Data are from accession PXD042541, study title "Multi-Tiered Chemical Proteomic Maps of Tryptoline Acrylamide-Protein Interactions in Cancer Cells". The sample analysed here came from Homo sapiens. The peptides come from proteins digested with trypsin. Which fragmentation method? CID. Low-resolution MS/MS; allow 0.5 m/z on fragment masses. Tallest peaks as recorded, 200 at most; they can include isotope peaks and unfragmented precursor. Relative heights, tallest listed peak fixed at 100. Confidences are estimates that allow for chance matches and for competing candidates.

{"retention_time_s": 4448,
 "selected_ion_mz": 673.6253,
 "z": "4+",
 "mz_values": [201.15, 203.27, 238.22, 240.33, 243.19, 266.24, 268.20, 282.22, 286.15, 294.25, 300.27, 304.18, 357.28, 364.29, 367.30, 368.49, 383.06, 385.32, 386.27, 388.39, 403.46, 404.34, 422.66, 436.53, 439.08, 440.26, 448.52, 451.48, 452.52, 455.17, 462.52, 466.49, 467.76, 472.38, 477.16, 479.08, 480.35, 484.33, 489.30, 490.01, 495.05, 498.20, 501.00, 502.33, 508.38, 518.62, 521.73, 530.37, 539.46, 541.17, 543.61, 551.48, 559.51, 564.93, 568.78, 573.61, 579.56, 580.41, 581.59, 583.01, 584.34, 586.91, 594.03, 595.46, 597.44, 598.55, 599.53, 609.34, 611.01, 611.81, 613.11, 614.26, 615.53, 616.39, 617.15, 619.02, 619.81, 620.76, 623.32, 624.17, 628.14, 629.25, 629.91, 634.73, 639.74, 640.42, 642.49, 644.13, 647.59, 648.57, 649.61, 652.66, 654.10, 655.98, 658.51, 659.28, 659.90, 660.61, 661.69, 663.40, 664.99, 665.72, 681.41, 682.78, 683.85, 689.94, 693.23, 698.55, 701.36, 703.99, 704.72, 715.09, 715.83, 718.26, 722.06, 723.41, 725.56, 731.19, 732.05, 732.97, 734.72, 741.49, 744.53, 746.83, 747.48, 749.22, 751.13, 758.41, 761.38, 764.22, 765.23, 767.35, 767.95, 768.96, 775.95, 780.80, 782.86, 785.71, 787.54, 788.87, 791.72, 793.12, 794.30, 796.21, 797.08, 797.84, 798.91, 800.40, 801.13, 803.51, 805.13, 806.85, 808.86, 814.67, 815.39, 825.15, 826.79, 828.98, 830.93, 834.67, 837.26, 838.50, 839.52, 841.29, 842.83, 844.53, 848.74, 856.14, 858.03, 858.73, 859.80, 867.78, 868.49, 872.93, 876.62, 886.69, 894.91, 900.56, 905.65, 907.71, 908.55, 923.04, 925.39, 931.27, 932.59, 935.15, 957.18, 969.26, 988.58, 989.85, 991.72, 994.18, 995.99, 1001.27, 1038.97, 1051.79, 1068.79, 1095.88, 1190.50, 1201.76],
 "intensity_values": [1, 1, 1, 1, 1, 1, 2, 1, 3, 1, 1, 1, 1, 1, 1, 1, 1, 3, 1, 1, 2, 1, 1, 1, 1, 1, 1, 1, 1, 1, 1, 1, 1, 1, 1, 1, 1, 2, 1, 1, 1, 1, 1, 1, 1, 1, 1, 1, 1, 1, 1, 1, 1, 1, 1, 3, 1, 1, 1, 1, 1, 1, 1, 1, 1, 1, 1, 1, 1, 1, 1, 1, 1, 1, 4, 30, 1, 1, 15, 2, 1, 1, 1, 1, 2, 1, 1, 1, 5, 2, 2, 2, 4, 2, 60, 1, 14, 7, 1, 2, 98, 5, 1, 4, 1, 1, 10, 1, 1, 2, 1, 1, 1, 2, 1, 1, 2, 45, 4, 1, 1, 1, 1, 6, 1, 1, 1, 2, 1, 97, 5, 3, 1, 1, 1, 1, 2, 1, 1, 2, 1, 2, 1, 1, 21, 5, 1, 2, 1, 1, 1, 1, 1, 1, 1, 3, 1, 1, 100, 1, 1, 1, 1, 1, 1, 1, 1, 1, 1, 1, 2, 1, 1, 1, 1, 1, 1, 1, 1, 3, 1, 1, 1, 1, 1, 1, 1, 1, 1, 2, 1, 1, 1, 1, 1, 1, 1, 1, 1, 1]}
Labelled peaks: 659.90 (y16+++), 731.19 (y18+++), 764.22 (y19+++), 797.08 (y20+++), 830.93 (y21+++), 664.99 (b14++), 286.15 (b3-H2O), 385.32 (b4-H2O), 655.98 (b14-H2O++), 623.32 (b19-H2O+++), 693.23 (y3 or b15++), 386.27 (b4-H2O 13C)
Suggested sequence: TTTVVNVEGDALGAGILHHLNQK[TMTpro]
P(correct): 0.99
Molecular formula: C111[13C]7H196N32[15N]2O37; Monoisotopic mass: 2690.4676 Da; Intensity explained: 59%; Cleavages seen: 6 of 22; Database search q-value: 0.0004; Organism: Homo sapiens; Neutral mass: 2690.472 Da